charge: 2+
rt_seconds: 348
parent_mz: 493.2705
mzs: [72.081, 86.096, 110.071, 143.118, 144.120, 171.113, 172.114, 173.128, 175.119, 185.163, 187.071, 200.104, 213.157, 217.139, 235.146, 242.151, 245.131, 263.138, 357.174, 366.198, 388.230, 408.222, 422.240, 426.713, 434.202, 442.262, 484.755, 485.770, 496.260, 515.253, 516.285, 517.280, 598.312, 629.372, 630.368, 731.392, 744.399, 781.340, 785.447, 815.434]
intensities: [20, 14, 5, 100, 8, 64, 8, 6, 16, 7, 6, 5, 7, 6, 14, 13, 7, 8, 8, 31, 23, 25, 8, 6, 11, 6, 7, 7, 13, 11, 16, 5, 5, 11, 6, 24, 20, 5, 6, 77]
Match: VAADLQNVR
Match confidence: likely
Lower-ranked matches: AVADLQNVR, unlikely
Different peptides fit this precursor.
Peak assignments, taking the likeliest candidate: 72.081 = V immonium, 86.096 = L/I immonium, 143.118 = a2, 144.120 = a2+i, 171.113 = b2, 172.114 = b2+i, 175.119 = y1, 187.071 = int AD, 242.151 = b3, 357.174 = b4, 388.230 = y3, 408.222 = y7(2+), 484.755 = precursor-NH3(2+), 516.285 = y4, 598.312 = b6, 629.372 = y5, 744.399 = y6, 815.434 = y7

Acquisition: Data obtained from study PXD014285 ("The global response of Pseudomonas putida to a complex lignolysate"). The sample analysed here came from Pseudomonas putida KT2440. Sample conditions: strain: KT2440; material: cell pellet; time: 10 hours. Cleaved with trypsin. Data were collected on 6550 iFunnel Q-TOF LC/MS.